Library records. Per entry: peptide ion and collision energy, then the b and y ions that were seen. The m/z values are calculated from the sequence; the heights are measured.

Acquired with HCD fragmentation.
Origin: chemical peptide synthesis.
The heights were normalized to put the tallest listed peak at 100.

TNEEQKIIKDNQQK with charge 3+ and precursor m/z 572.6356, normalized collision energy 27
147.113	8	y1
216.098	31	b2
275.171	2	y2
345.140	6	b3
365.672	2	b6 2+
380.701	6	y6 2+
422.214	3	b7 2+
437.243	6	y7 2+
474.183	3	b4
493.785	6	y8 2+
517.273	10	y4
557.833	5	y9 2+
600.317	6	b10 2+
602.242	2	b5
621.862	12	y10 2+
632.300	15	y5
686.383	27	y11 2+
721.368	3	b12 2+
730.337	5	b6
750.904	100	y12 2+
760.395	17	y6
785.397	4	b13 2+
807.926	24	y13 2+
843.421	10	b7
873.479	9	y7
956.505	7	b8
986.563	4	y8

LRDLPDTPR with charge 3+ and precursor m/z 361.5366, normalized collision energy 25
136.589	3	y2 2+
175.119	12	y1
187.113	2	y3 2+
193.113	9	b3 2+
249.655	2	b4 2+
270.192	3	b2
272.172	41	y2
293.153	45	y5 2+
298.182	5	b5 2+
355.695	2	b6 2+
373.219	42	y3
385.219	73	b3
406.219	3	b7 2+
485.259	2	y8 2+
488.246	55	y4
498.303	100	b4
585.299	21	y5
710.383	14	b6

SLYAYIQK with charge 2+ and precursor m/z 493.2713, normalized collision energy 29
147.113	5	y1
201.123	32	b2
275.171	16	y2
364.187	5	b3
388.255	13	y3
393.213	7	y6 2+
435.224	2	b4
551.319	25	y4
622.356	38	y5
785.419	100	y6
898.503	2	y7

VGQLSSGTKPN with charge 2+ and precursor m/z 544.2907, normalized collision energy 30
157.097	9	b2
230.114	32	y2
285.156	81	b3
358.208	10	y3
398.240	11	b4
459.256	4	y4
466.246	4	y9 2+
485.272	5	b5
516.278	18	y5
603.310	38	y6
690.342	100	y7
803.426	50	y8
988.506	16	y10

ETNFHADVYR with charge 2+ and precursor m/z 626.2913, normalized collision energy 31
175.119	26	y1
231.098	8	b2
338.182	11	y2
345.140	19	b3
380.690	47	y6 2+
437.251	35	y3
454.225	21	y7 2+
492.209	7	b4
511.246	28	y8 2+
552.278	31	y4
561.770	25	y9 2+
623.315	100	y5
629.268	11	b5
700.305	5	b6
760.374	100	y6
815.332	8	b7
907.442	28	y7
914.400	3	b8
1021.485	18	y8
1077.464	3	b9

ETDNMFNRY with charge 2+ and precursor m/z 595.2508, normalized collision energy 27
182.081	14	y1
231.098	7	b2
338.182	15	y2
346.124	2	b3
365.671	1	y5 2+
422.692	2	y6 2+
452.225	50	y3
460.167	3	b4
530.729	2	y8 2+
591.208	5	b5
599.294	100	y4
730.334	32	y5
844.377	20	y6
959.404	35	y7
1060.452	3	y8

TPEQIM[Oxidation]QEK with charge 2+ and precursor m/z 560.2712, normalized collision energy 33
147.113	13	y1
199.108	35	b2
276.155	7	y2
328.150	9	b3
404.214	9	y3
456.209	11	b4
461.221	1	y7 2+
509.747	100	y8 2+
551.249	31	y4
569.293	7	b5
664.333	26	y5
716.328	2	b6
792.392	33	y6
844.387	2	b7
921.435	40	y7
973.430	2	b8
1018.487	8	y8

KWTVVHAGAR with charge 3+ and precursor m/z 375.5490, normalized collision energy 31
158.094	6	b2 2+
175.119	33	y1
246.156	3	y2
256.140	57	y5 2+
303.178	33	y3
305.675	23	y6 2+
315.182	4	b2
355.209	12	y7 2+
374.215	100	y4
376.216	8	b6 2+
405.733	25	y8 2+
416.229	3	b3
498.772	11	y9 2+
511.274	66	y5
515.298	8	b4
610.342	42	y6
614.366	8	b5
709.410	26	y7
810.458	16	y8

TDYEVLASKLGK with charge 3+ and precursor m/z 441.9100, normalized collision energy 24
147.113	3	y1
204.134	5	y2
217.082	41	b2
266.676	2	y5 2+
302.195	5	y6 2+
317.218	4	y3
358.737	10	y7 2+
380.145	4	b3
408.271	14	y8 2+
445.313	4	y4
472.792	17	y9 2+
509.188	9	b4
532.345	21	y5
554.324	100	y10 2+
603.382	46	y6
608.256	8	b5
611.838	41	y11 2+
716.466	35	y7
721.340	1	b6
815.535	26	y8
944.578	5	y9

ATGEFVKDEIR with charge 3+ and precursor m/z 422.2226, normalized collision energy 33
173.092	21	b2
175.119	26	y1
288.203	61	y2
330.687	19	y5 2+
380.222	13	y6 2+
417.246	33	y3
453.756	36	y7 2+
518.277	8	y8 2+
532.273	58	y4
546.788	42	y9 2+
597.312	19	y10 2+
660.367	100	y5
759.436	47	y6
906.504	26	y7
1035.547	3	y8
1092.568	1	y9

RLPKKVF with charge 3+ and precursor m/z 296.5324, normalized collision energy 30
166.086	42	y1
265.155	4	y2
270.192	100	b2
309.702	5	y5 2+
312.221	26	b5 2+
361.755	15	b6 2+
367.245	5	b3
393.250	14	y3
495.340	48	b4
521.345	8	y4
618.397	2	y5
623.435	9	b5